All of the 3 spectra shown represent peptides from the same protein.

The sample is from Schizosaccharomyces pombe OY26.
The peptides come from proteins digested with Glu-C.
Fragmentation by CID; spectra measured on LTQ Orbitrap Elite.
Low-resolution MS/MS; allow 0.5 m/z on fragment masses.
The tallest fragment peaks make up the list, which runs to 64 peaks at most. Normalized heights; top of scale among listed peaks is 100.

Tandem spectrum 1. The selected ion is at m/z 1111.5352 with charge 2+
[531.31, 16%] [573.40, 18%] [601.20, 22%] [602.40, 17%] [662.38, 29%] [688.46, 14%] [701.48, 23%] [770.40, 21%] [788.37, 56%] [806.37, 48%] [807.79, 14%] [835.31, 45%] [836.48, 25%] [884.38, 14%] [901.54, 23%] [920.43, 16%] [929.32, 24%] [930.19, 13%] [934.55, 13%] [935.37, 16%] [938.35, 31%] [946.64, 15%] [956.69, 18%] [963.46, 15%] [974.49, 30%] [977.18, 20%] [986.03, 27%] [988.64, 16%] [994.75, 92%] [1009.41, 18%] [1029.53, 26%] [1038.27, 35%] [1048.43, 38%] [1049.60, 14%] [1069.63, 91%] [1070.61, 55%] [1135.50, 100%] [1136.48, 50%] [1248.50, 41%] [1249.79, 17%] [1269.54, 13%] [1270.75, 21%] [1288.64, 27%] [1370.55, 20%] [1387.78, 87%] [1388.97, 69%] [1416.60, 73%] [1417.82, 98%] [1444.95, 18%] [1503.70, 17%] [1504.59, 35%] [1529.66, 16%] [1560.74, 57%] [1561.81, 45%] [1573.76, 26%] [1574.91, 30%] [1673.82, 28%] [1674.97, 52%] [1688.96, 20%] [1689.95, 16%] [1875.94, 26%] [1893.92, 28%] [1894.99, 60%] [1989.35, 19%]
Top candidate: SGAIGYLGSPAISNVGEDWLSE - 99%
Peaks accounted for: {"531.31": "b_6-H2O", "662.38": "b_7", "701.48": "b_8-H2O", "788.37": "b_9-H2O", "806.37": "b_9", "835.31": "y_7", "836.48": "y_7 isotope", "934.55": "y_8", "974.49": "b_11", "1048.43": "y_9", "1049.60": "y_9 isotope", "1069.63": "b_12-H2O", "1070.61": "b_12-H2O isotope", "1135.50": "y_10", "1136.48": "y_10 isotope", "1248.50": "y_11", "1288.64": "b_14", "1387.78": "b_15", "1388.97": "b_15 isotope", "1416.60": "y_13", "1503.70": "y_14", "1560.74": "y_15", "1561.81": "y_15 isotope", "1573.76": "b_17", "1574.91": "b_17 isotope", "1673.82": "y_16", "1875.94": "y_18-H2O", "1893.92": "y_18"}

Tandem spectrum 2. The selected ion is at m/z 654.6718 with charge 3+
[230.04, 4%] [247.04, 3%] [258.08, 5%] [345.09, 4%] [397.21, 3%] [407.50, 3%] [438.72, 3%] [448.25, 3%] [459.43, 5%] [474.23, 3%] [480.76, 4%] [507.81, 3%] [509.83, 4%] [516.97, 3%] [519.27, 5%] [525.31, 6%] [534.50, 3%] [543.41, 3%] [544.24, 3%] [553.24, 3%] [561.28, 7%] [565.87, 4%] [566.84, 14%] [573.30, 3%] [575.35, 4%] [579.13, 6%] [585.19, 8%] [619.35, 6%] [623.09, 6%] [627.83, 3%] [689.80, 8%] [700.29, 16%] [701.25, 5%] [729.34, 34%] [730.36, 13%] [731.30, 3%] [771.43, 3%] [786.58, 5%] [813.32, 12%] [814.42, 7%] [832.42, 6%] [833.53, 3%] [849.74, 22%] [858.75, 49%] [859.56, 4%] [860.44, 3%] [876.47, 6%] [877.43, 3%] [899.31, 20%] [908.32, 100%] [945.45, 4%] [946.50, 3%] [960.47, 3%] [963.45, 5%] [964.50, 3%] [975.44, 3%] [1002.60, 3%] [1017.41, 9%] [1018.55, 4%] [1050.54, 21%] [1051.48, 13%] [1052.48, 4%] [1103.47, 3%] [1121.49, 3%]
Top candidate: VKTLMTSALGFLDGHGSVE - 99%
Peaks accounted for: {"247.04": "y_2", "480.76": "y_9 2+", "565.87": "y_11 2+", "573.30": "b_5", "575.35": "b_11 2+", "585.19": "y_6", "700.29": "y_7", "701.25": "y_7 isotope", "813.32": "y_8", "832.42": "b_8", "833.53": "b_8 isotope", "849.74": "b_17-H2O 2+ or b_17-NH3 2+", "858.75": "b_17 2+", "899.31": "b_18-H2O 2+ or b_18-NH3 2+", "908.32": "b_18 2+", "945.45": "b_9", "960.47": "y_9", "1002.60": "b_10", "1017.41": "y_10", "1018.55": "y_10 isotope"}

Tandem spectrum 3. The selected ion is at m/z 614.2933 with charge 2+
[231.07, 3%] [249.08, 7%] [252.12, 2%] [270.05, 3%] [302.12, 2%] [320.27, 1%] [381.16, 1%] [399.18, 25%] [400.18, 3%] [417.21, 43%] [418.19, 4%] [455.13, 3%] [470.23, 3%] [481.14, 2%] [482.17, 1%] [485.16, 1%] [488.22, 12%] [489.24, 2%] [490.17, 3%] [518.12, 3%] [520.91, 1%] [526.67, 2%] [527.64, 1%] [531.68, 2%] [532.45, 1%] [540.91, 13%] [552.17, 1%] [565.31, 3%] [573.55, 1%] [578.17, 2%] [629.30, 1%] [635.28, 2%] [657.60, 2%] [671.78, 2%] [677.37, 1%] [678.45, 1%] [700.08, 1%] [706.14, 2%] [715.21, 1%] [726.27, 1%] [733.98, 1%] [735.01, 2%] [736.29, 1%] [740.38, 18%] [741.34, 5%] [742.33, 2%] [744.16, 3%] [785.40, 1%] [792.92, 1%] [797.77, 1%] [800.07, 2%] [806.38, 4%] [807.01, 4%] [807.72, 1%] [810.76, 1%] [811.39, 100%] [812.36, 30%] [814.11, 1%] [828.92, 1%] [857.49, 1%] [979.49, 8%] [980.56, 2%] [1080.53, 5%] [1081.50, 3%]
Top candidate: RYSWFAPATE - 99%
Peaks accounted for: {"231.07": "y_2-H2O", "249.08": "y_2", "399.18": "y_4-H2O", "417.21": "y_4", "418.19": "y_4 isotope", "470.23": "y_5-H2O", "488.22": "y_5", "489.24": "y_5 isotope", "540.91": "b_9 2+", "565.31": "a_4", "635.28": "y_6", "740.38": "b_5", "741.34": "b_5 isotope", "811.39": "b_6", "812.36": "b_6 isotope", "979.49": "b_8", "980.56": "b_8 isotope", "1080.53": "b_9", "1081.50": "b_9 isotope"}

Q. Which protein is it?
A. Alkali-sensitive linkage protein 1 (asl1, Q09788).

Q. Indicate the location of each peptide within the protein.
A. SGAIGYLGSPAISNVGEDWLSE (394-415), VKTLMTSALGFLDGHGSVE (475-493), RYSWFAPATE (494-503).

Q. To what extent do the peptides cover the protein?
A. Coverage = 51/530 residues = 10%.